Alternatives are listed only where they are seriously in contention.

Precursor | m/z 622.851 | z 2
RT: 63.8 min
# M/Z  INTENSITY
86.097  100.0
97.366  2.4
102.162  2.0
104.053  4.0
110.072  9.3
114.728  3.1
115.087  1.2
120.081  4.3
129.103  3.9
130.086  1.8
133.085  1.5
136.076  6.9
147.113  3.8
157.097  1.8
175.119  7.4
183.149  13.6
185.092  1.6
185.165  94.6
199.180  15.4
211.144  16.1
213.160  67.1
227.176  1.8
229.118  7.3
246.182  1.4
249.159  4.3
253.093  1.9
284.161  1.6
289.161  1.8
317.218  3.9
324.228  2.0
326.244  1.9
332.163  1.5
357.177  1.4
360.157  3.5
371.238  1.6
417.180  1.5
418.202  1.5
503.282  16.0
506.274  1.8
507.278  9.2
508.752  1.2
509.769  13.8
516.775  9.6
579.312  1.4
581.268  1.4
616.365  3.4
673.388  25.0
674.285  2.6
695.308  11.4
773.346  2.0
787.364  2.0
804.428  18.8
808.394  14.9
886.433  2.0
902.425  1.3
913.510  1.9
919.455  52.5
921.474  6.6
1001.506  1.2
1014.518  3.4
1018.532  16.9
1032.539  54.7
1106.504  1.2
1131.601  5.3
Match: ILPLINYENR (very strong, 99%)
Modifications: none
Elemental formula: C57H93N15O16
Monoisotopic mass: 1243.6925 Da
Explained intensity: 31%
Bond coverage: 9 of 9
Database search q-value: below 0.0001
Measured neutral mass: 1243.687 Da
Stretches of unproven order: none
Peak assignments:
86.097  Imm-L/I
136.076  Imm-Y
175.119  y1
199.180  a2
227.176  b2
289.161  y2
324.228  b3
418.202  y3
509.769  y8++
581.268  y4
695.308  y5
808.394  y6
921.474  y7
1001.506  y8-NH3
1018.532  y8
1131.601  y9
Probably co-isolated: IVLNMGIGEAVK, charge 2, m/z 622.36; its peaks: y1 147.113, b2 213.160, y2 246.182, y3 317.218, b3 326.244, y5 503.282, y6 616.365, y7 673.388, y8 804.428

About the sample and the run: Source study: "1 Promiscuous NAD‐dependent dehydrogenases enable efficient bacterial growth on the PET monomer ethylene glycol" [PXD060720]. Organism of origin: Paracoccus denitrificans SD1. Experimental condition: material: cells. The protein sample was treated with trypsin for digestion. Precursors were fragmented using HCD; instrument: Orbitrap Exploris 480.